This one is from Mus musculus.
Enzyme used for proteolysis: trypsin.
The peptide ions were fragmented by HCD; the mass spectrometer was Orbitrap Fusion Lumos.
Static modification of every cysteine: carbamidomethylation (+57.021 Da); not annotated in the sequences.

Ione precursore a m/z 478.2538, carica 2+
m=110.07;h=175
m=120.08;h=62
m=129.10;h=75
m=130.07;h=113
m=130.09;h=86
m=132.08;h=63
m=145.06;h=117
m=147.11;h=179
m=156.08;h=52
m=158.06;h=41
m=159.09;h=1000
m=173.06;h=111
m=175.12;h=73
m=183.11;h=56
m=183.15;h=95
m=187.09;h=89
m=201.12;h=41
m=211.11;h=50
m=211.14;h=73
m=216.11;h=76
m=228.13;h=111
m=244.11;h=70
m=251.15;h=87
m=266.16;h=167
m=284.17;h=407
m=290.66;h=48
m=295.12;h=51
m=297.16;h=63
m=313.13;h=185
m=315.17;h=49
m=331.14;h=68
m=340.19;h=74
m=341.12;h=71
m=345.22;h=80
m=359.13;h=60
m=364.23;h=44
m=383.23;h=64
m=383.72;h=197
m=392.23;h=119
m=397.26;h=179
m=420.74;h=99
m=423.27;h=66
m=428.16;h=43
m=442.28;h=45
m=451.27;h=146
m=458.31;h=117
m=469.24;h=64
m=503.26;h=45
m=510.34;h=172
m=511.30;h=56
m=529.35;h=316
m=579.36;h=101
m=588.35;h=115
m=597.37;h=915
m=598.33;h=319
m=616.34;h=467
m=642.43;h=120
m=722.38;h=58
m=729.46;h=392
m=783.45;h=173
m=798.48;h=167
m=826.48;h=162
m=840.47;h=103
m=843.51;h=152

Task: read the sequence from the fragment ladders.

Taking the precursor at m/z 478.2538 with its charge of 2+, we get a neutral mass of 954.493 Da.

The y ladder begins at 19.018 (water plus a proton) and is read from the C-terminus:
y1 147.11: +128.09 = K
y2 284.17: +137.06 = H
y3 397.26: +113.09 = L/I
y4 510.34: +113.08 = L/I
y5 597.37: +87.03 = S
y6 783.45: +186.08 = W
y7 840.47: +57.02 = G
Delta (MH+ - last y): 115.03 = a gap consistent with D

b ions: N-terminus first, starting mass one proton (1.007):
b2 173.06: +172.05 = a gap consistent with D + G
b3 359.13: +186.07 = W

That gives <115.03>GWSLLHK; these steps do not settle the rest. Leu and Ile weigh the same, so both are written L.

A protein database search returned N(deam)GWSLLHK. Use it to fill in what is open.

Gap 115.03 -> N(deam) (115.027)
Whole peptide: calculated 954.492 Da, measured 954.493.

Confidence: near certain
Peak assignments:
- 110.07: immonium H
- 129.10: y1-18
- 130.09: y1-17
- 145.06: a2
- 147.11: y1
- 159.09: immonium W
- 173.06: b2
- 183.11: int(SL-18)
- 201.12: int(SL)
- 216.11: int(GW-28)
- 244.11: int(GW)
- 251.15: int(LH)
- 266.16: y2-18
- 284.17: y2
- 331.14: a3
- 341.12: b3-18
- 359.13: b3
- 364.23: int(LLH)
- 383.72: y6-17^2
- 392.23: y6^2
- 397.26: y3
- 420.74: y7^2
- 428.16: b4-18
- 451.27: int(SLLH)
- 469.24: p-18^2
- 510.34: y4
- 579.36: y5-18
- 597.37: y5
- 783.45: y6
- 840.47: y7